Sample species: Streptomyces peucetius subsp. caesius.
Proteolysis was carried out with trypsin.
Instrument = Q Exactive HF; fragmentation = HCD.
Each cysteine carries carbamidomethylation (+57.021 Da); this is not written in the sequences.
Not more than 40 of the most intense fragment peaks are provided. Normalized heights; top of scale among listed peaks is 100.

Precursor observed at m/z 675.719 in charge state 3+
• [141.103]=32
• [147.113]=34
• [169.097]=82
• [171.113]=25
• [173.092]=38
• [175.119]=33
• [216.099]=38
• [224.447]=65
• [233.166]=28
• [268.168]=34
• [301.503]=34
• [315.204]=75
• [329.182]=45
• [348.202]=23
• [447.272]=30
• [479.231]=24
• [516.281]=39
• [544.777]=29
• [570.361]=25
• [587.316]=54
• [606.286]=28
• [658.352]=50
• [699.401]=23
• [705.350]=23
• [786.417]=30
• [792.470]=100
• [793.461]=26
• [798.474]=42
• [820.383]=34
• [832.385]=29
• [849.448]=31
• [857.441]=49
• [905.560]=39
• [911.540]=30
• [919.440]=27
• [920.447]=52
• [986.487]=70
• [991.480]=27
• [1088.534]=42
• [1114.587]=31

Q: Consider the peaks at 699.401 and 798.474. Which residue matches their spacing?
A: gap=99.073; residue=valine (V); residue mass=99.068

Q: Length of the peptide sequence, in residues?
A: 20 residues long.

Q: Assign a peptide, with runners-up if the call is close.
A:
- KSQLIEVIKEAQAAGGSPAK	99%

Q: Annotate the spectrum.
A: y1 147.11, y3 315.20, internal-SQL 329.18, b8-H2O²⁺ 447.27, y6 516.28, b5 570.36, y7 587.32, y8 658.35, b6 699.40, y9 786.42, b7 798.47, y10 857.44, b8 911.54, y11 986.49, y12 1114.59

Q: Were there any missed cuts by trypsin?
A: 2, located after K1 and K9.